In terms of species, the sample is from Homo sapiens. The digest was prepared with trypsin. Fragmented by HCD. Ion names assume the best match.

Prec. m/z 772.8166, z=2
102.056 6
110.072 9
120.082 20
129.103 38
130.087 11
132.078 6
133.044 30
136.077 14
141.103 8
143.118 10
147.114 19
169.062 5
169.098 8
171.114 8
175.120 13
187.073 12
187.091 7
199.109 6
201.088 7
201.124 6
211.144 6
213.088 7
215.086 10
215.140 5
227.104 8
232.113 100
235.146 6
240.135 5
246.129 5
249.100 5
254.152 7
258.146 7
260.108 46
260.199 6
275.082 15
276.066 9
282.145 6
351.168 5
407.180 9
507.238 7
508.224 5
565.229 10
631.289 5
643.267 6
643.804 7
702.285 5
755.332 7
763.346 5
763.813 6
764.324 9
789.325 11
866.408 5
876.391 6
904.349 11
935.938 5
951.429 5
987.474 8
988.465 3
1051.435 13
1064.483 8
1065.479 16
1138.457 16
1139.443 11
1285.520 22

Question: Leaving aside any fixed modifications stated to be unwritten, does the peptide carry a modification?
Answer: Yes. Reportable: carbamidomethylation on C1, carbamidomethylation on C9 and deamidation on Q10.

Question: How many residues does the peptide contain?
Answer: Residue count: 12.

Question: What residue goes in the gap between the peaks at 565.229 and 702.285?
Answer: The separation is 137.056, consistent with histidine (H) at residue mass 137.059.

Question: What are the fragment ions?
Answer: 102.06 immonium E | 110.07 immonium H | 120.08 immonium F | 129.10 y1-H2O | 130.09 y1-NH3 | 133.04 a1 | 147.11 y1 | 232.11 a2 | 258.15 y2-H2O | 260.11 b2 | 407.18 b3 | 565.23 y4 | 643.27 y10^2 | 702.29 y5 | 763.81 p-H2O^2 | 789.33 y6 | 904.35 y7 | 1051.44 y8 | 1138.46 y9 | 1285.52 y10

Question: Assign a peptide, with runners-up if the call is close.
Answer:
  C[Carbamidomethyl]VFSFDSHC[Carbamidomethyl]Q[Deamidated]EK, 99%

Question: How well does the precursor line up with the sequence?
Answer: Calc. m/z 772.8109, error +7.4 ppm.

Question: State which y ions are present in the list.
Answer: y1, y4, y5, y6, y7, y8, y9 and y10.

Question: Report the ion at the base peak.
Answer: The peak at m/z 232.113 is assigned to a2, which represents the first 2 residues (CV), charge 1+, minus CO.